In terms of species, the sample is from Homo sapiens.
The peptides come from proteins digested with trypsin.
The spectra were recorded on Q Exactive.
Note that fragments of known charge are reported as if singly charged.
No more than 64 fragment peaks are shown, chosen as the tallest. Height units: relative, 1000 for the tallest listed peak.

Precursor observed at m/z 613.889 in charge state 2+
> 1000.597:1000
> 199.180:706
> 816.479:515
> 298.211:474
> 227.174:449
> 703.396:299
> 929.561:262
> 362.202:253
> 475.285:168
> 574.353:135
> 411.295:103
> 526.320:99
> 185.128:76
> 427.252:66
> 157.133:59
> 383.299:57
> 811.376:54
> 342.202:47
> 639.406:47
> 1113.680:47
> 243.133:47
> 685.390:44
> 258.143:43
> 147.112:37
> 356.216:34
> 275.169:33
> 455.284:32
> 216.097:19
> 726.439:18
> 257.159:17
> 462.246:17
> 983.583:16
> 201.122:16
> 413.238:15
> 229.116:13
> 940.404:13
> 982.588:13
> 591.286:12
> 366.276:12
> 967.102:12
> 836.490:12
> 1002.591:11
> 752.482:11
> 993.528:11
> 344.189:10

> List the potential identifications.
LIALLEVLSQK [very strong]

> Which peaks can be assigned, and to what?
147.112 y1 | 157.133 int(IA-CO) | 185.128 int(IA) | 199.180 a2 | 201.122 int(LS) | 216.097 int(SQ) | 227.174 b2 | 229.116 int(EV) | 243.133 int(LE) | 257.159 y2-H2O | 258.143 y2-NH3 | 275.169 y2 | 298.211 b3 | 342.202 int(LEV) | 344.189 y3-H2O | 356.216 int(LLE) | 362.202 y3 | 383.299 a4 | 411.295 b4 | 427.252 int(ALLE) | 455.284 int(LLEV) | 475.285 y4 | 574.353 y5 | 685.390 y6-H2O | 703.396 y6 | 752.482 b7 | 816.479 y7 | 929.561 y8 | 982.588 y9-H2O | 1000.597 y9 | 1113.680 y10